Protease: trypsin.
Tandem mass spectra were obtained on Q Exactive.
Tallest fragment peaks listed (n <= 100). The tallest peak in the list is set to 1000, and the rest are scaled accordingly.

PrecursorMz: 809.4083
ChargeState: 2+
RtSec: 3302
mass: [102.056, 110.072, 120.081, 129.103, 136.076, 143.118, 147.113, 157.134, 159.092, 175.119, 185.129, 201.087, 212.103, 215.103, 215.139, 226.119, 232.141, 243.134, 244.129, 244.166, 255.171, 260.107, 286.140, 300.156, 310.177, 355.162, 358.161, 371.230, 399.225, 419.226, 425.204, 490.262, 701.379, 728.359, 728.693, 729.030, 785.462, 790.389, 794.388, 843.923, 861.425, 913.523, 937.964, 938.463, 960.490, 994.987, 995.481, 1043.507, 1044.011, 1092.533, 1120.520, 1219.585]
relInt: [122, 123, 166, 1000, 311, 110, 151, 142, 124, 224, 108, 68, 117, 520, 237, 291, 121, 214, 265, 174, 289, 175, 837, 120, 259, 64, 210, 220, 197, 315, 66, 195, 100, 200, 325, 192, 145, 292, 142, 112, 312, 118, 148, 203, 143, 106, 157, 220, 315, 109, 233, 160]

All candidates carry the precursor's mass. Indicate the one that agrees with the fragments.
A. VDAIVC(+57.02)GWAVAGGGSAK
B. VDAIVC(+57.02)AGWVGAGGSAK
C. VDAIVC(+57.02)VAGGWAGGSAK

The answer is VDAIVC(+57.02)VAGGWAGGSAK, option C.

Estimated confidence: 99%
Fragment annotation:
129.103: y1-H2O
147.113: y1
159.092: immonium W
215.103: b2
286.140: b3
300.156: int DAI
371.230: a4
399.225: b4
419.226: y5
490.262: y6
790.389: y9
861.425: y10
960.490: y11
1120.520: y12
1219.585: y13